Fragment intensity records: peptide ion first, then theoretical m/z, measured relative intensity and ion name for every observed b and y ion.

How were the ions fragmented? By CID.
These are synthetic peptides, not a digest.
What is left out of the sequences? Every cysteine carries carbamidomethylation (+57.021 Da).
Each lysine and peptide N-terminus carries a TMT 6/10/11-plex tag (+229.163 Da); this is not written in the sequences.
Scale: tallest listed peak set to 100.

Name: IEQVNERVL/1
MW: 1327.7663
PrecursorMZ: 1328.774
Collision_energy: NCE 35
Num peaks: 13
387.271 7 y(3)
472.297 14 b(2)
516.314 3 y(4)
600.355 34 b(3)
630.357 4 y(5)
699.424 30 b(4)
729.425 6 y(6)
813.467 34 b(5)
857.484 100 y(7)
942.509 62 b(6)
986.527 6 y(8)
1098.610 92 b(7)
1197.679 42 b(8)

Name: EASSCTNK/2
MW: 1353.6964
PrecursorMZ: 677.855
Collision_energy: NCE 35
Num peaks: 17
359.213 84 b(1)
376.276 34 y(1)
419.718 2 y(5)++
430.250 41 b(2)
463.234 12 y(6)++
490.319 29 y(2)
498.753 1 y(7)++
517.282 42 b(3)
591.366 30 y(3)
604.314 26 b(4)
751.397 40 y(4)
764.345 20 b(5)
838.429 46 y(5)
865.392 18 b(6)
925.461 59 y(6)
979.435 29 b(7)
996.498 100 y(7)

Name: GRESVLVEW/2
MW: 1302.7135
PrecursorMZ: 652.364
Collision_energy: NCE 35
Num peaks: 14
205.097 2 y(1)
287.192 1 b(1)
330.187 2 b(4)++
334.140 1 y(2)
379.722 3 b(5)++
436.264 19 b(6)++
443.293 2 b(2)
485.798 28 b(7)++
550.319 100 b(8)++
572.335 3 b(3)
758.436 4 b(5)
871.520 11 b(6)
970.588 16 b(7)
1099.631 10 b(8)

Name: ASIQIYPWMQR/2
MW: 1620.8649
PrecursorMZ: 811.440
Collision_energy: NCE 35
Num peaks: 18
301.207 17 b(1)
388.239 30 b(2)
434.218 4 y(3)
501.323 26 b(3)
620.297 13 y(4)
629.382 78 b(4)
717.350 70 y(5)
742.466 78 b(5)
880.413 65 y(6)
905.529 100 b(6)
993.497 39 y(7)
1002.582 9 b(7)
1121.556 48 y(8)
1188.661 13 b(8)
1234.640 22 y(9)
1319.702 4 b(9)
1321.672 35 y(10)
1447.760 13 b(10)

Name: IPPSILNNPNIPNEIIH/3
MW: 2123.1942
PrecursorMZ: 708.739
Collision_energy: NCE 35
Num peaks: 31
269.161 3 y(2)
313.169 1 y(5)++
343.254 30 b(1)
361.695 5 y(6)++
382.245 6 y(3)
418.237 1 y(7)++
440.307 4 b(2)
475.259 3 y(8)++
511.287 4 y(4)
523.785 87 y(9)++
537.360 5 b(3)
580.807 15 y(10)++
624.392 21 b(4)
625.330 13 y(5)
637.828 23 y(11)++
694.370 88 y(12)++
722.383 100 y(6)
737.476 44 b(5)
750.912 5 y(13)++
794.428 2 y(14)++
835.467 4 y(7)
842.954 9 y(15)++
850.560 28 b(6)
891.481 29 y(16)++
949.510 14 y(8)
964.603 21 b(7)
1046.563 58 y(9)
1078.646 25 b(8)
1160.606 4 y(10)
1274.649 1 y(11)
1402.826 5 b(11)

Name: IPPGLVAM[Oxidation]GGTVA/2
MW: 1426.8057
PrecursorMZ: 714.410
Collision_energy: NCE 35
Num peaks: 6
343.254 67 b(1)
551.249 5 y(6)
622.286 10 y(7)
806.534 10 b(6)
877.571 5 b(7)
1085.566 100 y(12)

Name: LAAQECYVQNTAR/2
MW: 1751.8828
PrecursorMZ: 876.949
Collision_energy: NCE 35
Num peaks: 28
246.156 1 y(2)
343.254 97 b(1)
344.690 18 y(6)++
347.204 10 y(3)
414.291 91 b(2)
426.222 4 y(7)++
461.247 31 y(4)
485.328 80 b(3)
506.237 1 y(8)++
589.305 37 y(5)
613.387 85 b(4)
634.788 2 y(10)++
670.307 8 y(11)++
688.374 30 y(6)
742.430 100 b(5)
851.437 42 y(7)
902.460 40 b(6)
1011.468 70 y(8)
1065.524 68 b(7)
1140.510 62 y(9)
1164.592 78 b(8)
1268.569 48 y(10)
1292.651 25 b(9)
1339.606 83 y(11)
1406.694 16 b(10)
1410.643 100 y(12)
1507.741 11 b(11)
1578.778 14 b(12)

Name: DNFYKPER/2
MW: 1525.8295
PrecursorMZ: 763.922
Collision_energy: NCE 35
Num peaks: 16
345.197 8 b(1)
401.214 7 y(3)
459.240 4 b(2)
461.271 1 y(5)++
534.806 2 y(6)++
563.818 7 b(5)++
591.827 100 y(7)++
606.308 6 b(3)
676.866 16 b(7)++
758.472 3 y(4)
769.372 2 b(4)
921.536 5 y(5)
1068.604 4 y(6)
1126.630 12 b(5)
1182.647 11 y(7)
1352.725 14 b(7)

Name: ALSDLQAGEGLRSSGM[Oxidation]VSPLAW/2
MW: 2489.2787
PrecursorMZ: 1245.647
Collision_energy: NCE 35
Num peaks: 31
389.218 9 y(3)
616.350 73 b(4)
729.434 9 b(5)
836.447 9 b(15)++
857.493 36 b(6)
909.964 18 b(16)++
928.530 36 b(7)
959.499 27 b(17)++
985.552 18 b(8)
995.489 9 y(19)++
1003.015 45 b(18)++
1039.005 9 y(20)++
1050.492 27 y(10)
1051.541 18 b(19)++
1095.547 27 y(21)++
1108.083 82 b(20)++
1114.594 55 b(9)
1143.602 100 b(21)++
1171.616 36 b(10)
1206.594 18 y(11)
1284.700 18 b(11)
1319.678 9 y(12)
1376.699 27 y(13)
1440.801 9 b(12)
1527.833 18 b(13)
1562.763 27 y(15)
1614.865 9 b(14)
1633.800 18 y(16)
1761.859 18 y(17)
1874.943 45 y(18)
1917.990 18 b(17)